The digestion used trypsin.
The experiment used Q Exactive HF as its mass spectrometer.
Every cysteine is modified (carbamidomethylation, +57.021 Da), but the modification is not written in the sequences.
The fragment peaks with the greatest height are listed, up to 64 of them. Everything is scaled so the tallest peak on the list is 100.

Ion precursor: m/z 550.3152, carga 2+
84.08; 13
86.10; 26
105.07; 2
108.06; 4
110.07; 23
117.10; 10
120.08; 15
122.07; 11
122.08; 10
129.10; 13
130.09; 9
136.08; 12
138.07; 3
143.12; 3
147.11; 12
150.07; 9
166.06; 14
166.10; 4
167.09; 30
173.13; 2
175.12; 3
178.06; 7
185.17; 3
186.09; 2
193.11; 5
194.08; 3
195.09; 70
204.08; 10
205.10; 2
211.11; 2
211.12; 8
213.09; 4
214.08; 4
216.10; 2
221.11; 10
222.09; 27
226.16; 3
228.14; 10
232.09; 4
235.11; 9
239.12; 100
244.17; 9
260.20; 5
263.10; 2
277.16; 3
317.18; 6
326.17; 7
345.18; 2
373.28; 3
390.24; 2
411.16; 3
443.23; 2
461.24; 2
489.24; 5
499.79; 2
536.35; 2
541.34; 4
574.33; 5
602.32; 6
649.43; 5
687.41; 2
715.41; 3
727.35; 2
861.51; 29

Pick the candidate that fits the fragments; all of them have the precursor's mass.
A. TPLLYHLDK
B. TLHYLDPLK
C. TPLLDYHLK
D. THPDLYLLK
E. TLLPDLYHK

THPDLYLLK, candidate D. The counts of b and y ions that match are 2 for A, 3 for B, 3 for C, 9 for D and 2 for E.

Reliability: secure
Fragment ions:
- 84.08: imm K-NH3
- 86.10: imm L/I
- 110.07: imm H
- 129.10: y1-H2O
- 130.09: y1-NH3
- 136.08: imm Y
- 147.11: y1
- 211.12: a2
- 221.11: b2-H2O
- 239.12: b2
- 260.20: y2
- 326.17: int PDL
- 373.28: y3
- 390.24: int LYL
- 489.24: int PDLY
- 499.79: y8(2+)
- 536.35: y4
- 602.32: int PDLYL
- 649.43: y5
- 715.41: int PDLYLL
- 727.35: b6
- 861.51: y7